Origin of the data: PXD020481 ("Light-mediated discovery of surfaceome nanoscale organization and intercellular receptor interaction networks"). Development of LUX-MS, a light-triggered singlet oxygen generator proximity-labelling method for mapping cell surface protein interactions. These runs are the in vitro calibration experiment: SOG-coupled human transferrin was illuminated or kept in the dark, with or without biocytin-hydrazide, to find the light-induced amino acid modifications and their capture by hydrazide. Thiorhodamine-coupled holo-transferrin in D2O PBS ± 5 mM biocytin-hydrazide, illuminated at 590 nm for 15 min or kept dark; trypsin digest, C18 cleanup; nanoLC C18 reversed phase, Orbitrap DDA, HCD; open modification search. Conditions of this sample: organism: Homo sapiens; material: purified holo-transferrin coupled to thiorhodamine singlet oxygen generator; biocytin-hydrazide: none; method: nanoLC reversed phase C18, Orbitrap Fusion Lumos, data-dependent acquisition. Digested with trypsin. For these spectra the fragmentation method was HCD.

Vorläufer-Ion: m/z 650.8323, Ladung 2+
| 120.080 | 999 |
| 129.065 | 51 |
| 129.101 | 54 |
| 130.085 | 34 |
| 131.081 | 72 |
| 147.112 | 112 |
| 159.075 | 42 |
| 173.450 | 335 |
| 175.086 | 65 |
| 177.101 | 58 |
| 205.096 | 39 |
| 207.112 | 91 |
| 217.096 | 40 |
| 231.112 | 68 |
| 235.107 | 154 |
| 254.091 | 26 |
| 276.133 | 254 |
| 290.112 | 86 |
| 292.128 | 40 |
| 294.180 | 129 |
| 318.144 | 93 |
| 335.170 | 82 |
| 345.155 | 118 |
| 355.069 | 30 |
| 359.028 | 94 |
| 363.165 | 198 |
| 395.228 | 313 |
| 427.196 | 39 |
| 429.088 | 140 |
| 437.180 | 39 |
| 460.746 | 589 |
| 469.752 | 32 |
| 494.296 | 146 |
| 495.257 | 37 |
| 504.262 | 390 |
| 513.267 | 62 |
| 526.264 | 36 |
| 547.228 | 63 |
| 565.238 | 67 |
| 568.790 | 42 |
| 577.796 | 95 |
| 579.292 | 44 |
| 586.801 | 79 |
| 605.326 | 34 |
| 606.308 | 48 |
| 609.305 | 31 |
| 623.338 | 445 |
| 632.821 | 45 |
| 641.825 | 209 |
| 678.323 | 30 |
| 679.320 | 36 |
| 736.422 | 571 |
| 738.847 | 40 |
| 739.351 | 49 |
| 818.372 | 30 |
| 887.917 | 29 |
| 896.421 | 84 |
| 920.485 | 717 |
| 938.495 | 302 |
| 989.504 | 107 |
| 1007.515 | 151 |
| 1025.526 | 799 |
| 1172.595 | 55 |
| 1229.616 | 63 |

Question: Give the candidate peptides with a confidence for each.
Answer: AGFSW[Oxidation]IEVTFK
Match probability: 90%

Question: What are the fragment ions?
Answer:
120.080 → imm F
129.065 → b2
129.101 → y1-H2O
130.085 → y1-NH3
147.112 → y1
177.101 → int GF-CO
205.096 → int GF
207.112 → int FS-CO
217.096 → int FS-H2O
235.107 → int FS
276.133 → b3
290.112 → int SW[Oxidation]
292.128 → int GFS
294.180 → y2
335.170 → a4
345.155 → b4-H2O
363.165 → b4
395.228 → y3
437.180 → int FSW[Oxidation]
460.746 → y7-H2O 2+
469.752 → y7 2+
494.296 → y4
504.262 → y8-H2O 2+
513.267 → y8 2+
547.228 → b5-H2O
565.238 → b5
577.796 → y9-H2O 2+
586.801 → y9 2+
605.326 → y5-H2O
606.308 → y5-NH3
623.338 → y5
641.825 → precursor-H2O 2+
678.323 → b6
736.422 → y6
920.485 → y7-H2O
938.495 → y7
1007.515 → y8-H2O
1025.526 → y8
1172.595 → y9
1229.616 → y10

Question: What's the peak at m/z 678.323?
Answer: For m/z 678.323, the assignment is b6: the first 6 residues (AGFSWI), charge 1+.